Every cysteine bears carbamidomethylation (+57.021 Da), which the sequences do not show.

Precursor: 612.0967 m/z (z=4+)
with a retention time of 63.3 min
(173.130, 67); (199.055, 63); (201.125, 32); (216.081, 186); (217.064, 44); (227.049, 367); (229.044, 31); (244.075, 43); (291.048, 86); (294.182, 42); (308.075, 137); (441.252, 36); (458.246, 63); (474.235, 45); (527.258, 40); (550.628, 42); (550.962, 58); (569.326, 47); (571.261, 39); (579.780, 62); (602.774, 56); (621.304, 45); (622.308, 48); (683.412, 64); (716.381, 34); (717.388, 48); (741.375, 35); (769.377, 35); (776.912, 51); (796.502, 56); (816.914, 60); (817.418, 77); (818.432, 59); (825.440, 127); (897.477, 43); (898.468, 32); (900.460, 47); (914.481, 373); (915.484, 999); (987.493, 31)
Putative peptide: VKPTGSILPPQLLNSPYLHDQK (0.90)
PTMs: none | Monoisotopic mass: 2444.3427 Da | Precursor error: +6.1 ppm | Intensity explained: 13% | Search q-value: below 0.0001
Interpreted peaks:
| m/z | ion |
|---|---|
| 527.258 | y4 |
| 550.628 | y14^3 |
| 550.962 | y14^3 iso1 |
| 683.412 | b7 |
| 776.912 | y13^2 |
| 796.502 | b8 |
| 825.440 | y14^2 |
| 900.460 | y7 |
| 987.493 | y8 |

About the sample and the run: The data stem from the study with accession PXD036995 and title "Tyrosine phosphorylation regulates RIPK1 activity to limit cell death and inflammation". The origin of the sample is Homo sapiens. Conditions of this sample: strain: HEK293T; material: cells; genotype: overexpression of Flag-tagged human RIPK1; treatment: anti-Flag pull-down of Flag-RIPK1; extract: anti-Flag immunoprecipitate, in-gel tryptic digest. The sample was digested using trypsin. MS/MS on Orbitrap Fusion, fragmentation by HCD.